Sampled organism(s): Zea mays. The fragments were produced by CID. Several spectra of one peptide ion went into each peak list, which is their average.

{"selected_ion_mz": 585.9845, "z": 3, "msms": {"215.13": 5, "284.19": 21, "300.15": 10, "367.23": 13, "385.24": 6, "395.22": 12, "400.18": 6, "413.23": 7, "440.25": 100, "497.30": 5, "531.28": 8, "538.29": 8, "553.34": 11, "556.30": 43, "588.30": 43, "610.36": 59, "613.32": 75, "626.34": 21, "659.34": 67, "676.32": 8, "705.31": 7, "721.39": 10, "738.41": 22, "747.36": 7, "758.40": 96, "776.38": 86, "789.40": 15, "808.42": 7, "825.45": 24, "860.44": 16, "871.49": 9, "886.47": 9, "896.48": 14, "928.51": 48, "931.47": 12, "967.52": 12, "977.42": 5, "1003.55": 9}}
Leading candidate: LLAAQEYAASQGLPAPR, 0.99
Modified residues: none | Molecular formula: C78H126N22O24 | Theoretical neutral mass: 1754.9315 Da | Cleavages seen: 9 of 16 | From protein: 1-acyl-sn-glycerol-3-phosphate acyltransferase PLS1 (PLS1, Q41745) | Position in protein: 181-197 | Order not shown by the fragments: L1-Q5, P14-R17
Ions assigned:
* 440.25 = y4+
* 553.34 = y5+
* 610.36 = y6+
* 738.41 = y7+
* 825.45 = y8+
* 413.23 = y8++
* 896.48 = y9+
* 967.52 = y10+
* 497.30 = b5+
* 626.34 = b6+
* 789.40 = b7+
* 860.44 = b8+
* 931.47 = b9+
* 721.39 = y7-NH3+
* 808.42 = y8-NH3+
* 400.18 = internal-AAQE